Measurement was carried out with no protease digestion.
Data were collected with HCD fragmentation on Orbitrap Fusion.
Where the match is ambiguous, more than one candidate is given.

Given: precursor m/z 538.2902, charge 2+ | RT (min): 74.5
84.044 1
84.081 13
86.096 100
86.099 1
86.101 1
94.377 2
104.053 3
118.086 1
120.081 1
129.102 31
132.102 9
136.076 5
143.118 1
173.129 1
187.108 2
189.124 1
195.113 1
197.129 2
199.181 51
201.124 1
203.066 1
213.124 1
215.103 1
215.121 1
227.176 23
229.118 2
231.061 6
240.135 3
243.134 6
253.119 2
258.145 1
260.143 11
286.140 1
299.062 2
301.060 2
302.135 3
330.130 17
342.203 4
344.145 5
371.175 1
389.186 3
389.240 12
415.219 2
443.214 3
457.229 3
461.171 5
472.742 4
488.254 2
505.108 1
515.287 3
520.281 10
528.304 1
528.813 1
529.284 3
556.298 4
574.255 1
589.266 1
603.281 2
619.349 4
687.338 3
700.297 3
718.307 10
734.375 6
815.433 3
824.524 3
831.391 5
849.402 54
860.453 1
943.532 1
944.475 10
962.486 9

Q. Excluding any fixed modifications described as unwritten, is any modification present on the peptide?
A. None to report.

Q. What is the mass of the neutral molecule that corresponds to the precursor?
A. Taking the proton mass 1.00728 off the m/z and then multiplying by 2 gives 1074.566 Da.

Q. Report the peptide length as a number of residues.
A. The peptide is 9 residues long.

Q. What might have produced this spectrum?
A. IIDDVMKEL, confident

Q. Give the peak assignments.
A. 84.044 E-H2O immonium, 84.081 K-NH3 immonium, 86.096 L/I immonium, 104.053 M immonium, 132.102 y1, 187.108 int(DV-CO), 199.181 a2, 201.124 int(ID-CO), 203.066 int(DD-CO), 215.103 int(DV), 227.176 b2, 229.118 int(ID), 231.061 int(DD), 240.135 int(KE-H2O), 243.134 y2-H2O, 258.145 int(KE), 260.143 int(MK), 330.130 int(DDV), 342.203 b3, 344.145 int(IDD), 371.175 int(MKE-H2O), 389.186 int(MKE), 389.240 y3, 443.214 int(IDDV), 457.229 b4, 461.171 int(DDVM), 472.742 b8(2+), 488.254 int(VMKE), 520.281 y4, 528.304 a5, 529.284 precursor-H2O(2+), 556.298 b5, 619.349 y5, 687.338 b6, 734.375 y6, 815.433 b7, 831.391 y7-H2O, 849.402 y7, 944.475 b8, 962.486 y8

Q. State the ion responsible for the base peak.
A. You are looking at L/I immonium at m/z 86.096, which corresponds to the immonium ion of leucine or isoleucine.

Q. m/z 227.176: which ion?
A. The peak at m/z 227.176 belongs to b2, i.e. the first 2 residues (II), charge 1+.